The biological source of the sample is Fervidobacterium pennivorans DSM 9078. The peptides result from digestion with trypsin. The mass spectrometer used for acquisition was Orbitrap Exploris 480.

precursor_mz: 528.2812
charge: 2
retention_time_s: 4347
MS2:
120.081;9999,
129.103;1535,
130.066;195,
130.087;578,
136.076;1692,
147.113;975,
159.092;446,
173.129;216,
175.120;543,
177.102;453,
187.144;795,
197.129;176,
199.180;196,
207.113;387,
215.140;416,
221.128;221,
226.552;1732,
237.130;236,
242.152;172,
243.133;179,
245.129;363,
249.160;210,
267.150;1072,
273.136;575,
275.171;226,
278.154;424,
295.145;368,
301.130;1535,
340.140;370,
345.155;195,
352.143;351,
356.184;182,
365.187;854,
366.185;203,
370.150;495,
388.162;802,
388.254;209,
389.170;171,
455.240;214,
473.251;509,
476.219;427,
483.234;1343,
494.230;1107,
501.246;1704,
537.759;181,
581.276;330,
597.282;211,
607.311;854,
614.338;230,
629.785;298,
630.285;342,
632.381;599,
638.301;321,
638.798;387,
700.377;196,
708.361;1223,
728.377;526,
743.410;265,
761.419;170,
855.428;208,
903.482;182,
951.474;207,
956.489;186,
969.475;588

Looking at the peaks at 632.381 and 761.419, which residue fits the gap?
The residue mass of glutamate (E) is 129.043, which matches the gap of 129.038.

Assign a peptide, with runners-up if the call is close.
FFEPFIQK [high, 98%]

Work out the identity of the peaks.
imm(F) 120.08 | y1-H2O 129.10 | y1-NH3 130.09 | y1 147.11 | a2 267.15 | y2 275.17 | b2 295.15 | y3 388.25 | y5 632.38 | y6-H2O 743.41 | y6 761.42
Probable co-eluting peptide: HYSIIGGFTIESMK (3+, m/z 528.27): y2 278.15 | b2 301.13 | y3 365.19 | b3 388.16 | y4 494.23 | b4 501.25 | y5 607.31 | y6 708.36 | b7 728.38 | y7 855.43 | y9 969.48